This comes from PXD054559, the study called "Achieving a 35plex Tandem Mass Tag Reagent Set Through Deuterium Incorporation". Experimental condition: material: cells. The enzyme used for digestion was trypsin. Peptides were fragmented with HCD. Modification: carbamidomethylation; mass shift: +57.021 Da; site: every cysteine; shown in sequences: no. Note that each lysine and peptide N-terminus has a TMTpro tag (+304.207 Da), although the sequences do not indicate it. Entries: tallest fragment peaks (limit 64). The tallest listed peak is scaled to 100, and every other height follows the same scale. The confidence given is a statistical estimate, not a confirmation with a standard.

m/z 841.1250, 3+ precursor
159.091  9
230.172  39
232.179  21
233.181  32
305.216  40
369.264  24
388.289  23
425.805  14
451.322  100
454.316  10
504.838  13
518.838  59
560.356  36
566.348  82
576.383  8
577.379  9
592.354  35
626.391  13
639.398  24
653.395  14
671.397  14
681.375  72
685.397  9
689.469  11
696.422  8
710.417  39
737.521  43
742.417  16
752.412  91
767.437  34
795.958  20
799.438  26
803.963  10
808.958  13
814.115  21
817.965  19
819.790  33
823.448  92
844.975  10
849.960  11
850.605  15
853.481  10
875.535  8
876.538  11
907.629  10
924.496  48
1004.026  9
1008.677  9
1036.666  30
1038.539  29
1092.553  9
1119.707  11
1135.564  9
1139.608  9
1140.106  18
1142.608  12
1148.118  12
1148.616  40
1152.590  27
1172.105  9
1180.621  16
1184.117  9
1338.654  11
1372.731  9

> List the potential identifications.
KLGEM[+15.9949]WNNTAADDK, probability 99%

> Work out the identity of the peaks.
451.322 [y1] | 823.448 [y5] | 752.412 [y4] | 566.348 [y2] | 681.375 [y3] | 518.838 [b4++] | 924.496 [y6] | 737.521 [b1] | 305.216 [cleaved tag] | 592.354 [b5++] | 819.790 [p-CH4SO+++] | 1036.666 [b4] | 1038.539 [y7] | 1152.590 [y8] | 799.438 [b8++] | 369.264 [b1++] | 742.417 [b7++] | 850.605 [b2] | 425.805 [b2++] | 1119.707 [b5-CH4SO] | 849.960 [b9++] | 1338.654 [y9] | 907.629 [b3] | 454.316 [b3++] | 1135.564 [y8-NH3] | 685.397 [b6++] | 159.091 [Imm-W] | 1008.677 [a4]

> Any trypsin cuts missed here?
Uncut after K1; total 1.

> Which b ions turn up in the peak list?
b1, b2, b3, b4, b5, b6, b7, b8 and b9.